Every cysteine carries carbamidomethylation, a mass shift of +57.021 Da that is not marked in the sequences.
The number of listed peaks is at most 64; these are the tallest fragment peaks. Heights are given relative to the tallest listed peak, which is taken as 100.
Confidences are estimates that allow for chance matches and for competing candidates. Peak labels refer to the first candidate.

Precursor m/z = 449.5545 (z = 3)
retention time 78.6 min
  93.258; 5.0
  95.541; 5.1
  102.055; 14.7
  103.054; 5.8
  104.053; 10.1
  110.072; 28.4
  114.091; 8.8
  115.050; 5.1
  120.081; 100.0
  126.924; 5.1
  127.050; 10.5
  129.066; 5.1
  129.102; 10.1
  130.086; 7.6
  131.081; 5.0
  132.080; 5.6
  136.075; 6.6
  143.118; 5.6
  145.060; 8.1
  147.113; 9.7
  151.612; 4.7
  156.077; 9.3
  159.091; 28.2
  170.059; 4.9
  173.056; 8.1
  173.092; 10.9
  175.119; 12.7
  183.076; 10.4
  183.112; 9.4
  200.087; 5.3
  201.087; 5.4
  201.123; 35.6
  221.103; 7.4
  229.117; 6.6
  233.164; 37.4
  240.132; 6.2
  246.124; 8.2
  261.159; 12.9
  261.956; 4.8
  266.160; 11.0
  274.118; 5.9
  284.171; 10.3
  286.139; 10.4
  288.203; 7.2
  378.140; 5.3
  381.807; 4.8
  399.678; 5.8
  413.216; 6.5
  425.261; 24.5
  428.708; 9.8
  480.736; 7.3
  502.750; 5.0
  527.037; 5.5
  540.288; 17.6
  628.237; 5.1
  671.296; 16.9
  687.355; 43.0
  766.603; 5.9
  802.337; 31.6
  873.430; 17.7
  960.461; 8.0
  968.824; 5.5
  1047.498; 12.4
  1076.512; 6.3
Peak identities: y1 (175.12); y2 (288.20); y3 (425.26); y4 (540.29); y5 (687.36); y6 (873.43); y7 (960.46); y7 2+ (480.74); y8 (1047.50); b2 (229.12); y6-NH3 2+ (428.71); a2 (201.12); EA-CO internal (173.09); EA-H2O internal (183.08); EA internal (201.09); SW-CO internal (246.12); SW internal (274.12); E immonium (102.06); H immonium (110.07); F immonium (120.08); W immonium (159.09)
ID: VEASSWFDHIR
Certainty: 0.99
Calculated monoisotopic mass: 1345.6415 Da; Error: +0.1 ppm; Bond coverage: 9 of 10; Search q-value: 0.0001; From protein: Sulfotransferase (LOC115575713, A0A671Z0V8); Protein positions: 39-49; Protein's organism: Sparus aurata; Measured neutral mass: 1345.642 Da

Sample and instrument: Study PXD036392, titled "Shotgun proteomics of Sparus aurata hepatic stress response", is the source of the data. Sample species: Sparus aurata. Conditions of this sample: material: liver; trial: overcrowding; time: 54 days. The peptides come from proteins digested with trypsin. Note that the instrument was Q Exactive.